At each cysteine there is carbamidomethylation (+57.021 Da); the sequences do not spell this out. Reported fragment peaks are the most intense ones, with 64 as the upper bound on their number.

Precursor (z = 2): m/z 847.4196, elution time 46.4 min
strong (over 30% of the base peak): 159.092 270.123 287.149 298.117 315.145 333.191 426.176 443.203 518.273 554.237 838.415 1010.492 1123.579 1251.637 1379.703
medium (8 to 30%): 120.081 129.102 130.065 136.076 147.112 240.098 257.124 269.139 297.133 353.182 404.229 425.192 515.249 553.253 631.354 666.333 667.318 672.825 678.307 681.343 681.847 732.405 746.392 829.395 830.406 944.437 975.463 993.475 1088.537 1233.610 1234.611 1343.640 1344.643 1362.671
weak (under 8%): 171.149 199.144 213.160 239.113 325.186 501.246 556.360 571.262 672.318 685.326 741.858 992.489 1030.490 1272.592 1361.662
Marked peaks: 147.112 y1, 333.191 y2, 404.229 y3, 518.273 y4, 631.354 y5, 732.405 y6, 1010.492 y8, 1123.579 y9, 1251.637 y10, 1379.703 y11, 315.145 b2, 443.203 b3, 571.262 b4, 129.102 y1-H2O, 501.246 y4-NH3, 830.406 y7-NH3, 992.489 y8-H2O, 993.475 y8-NH3, 1234.611 y10-NH3, 1362.671 y11-NH3, 681.343 y11-H2O^2, 297.133 b2-H2O, 298.117 b2-NH3, 425.192 b3-H2O, 426.176 b3-NH3, 553.253 b4-H2O, 554.237 b4-NH3, 666.333 b5-H2O, 667.318 b5-NH3, 829.395 b6-H2O, 1272.592 b10-H2O, 1343.640 b11-H2O, 287.149 a2, 838.415 p-H2O^2, 257.124 internal QQ, 136.076 immonium Y, 159.092 immonium W, 681.847 y11-H2O^2 isotope, 1344.643 b11-H2O isotope
ID: QWQQLYDTLNAWK (very strong, 99%)
Mods: none; Molecular formula: C79H112N20O22; Calculated monoisotopic mass: 1692.8260 Da; Intensity explained: 80%; Protein match: Eukaryotic translation initiation factor 3 subunit M (EIF3M, Q7L2H7); Residues: 346-358; Taxon: Homo sapiens

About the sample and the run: The specimen is from Homo sapiens. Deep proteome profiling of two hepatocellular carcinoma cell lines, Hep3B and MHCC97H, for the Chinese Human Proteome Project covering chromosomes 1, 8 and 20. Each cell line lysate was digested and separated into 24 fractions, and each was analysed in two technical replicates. Sample details: run type: fraction series; strain: MHCC97H; material: cells; health: hepatocellular carcinoma; method: Q Exactive, data-dependent LC-MS/MS; fraction: fraction 17. Fragmentation mode: HCD.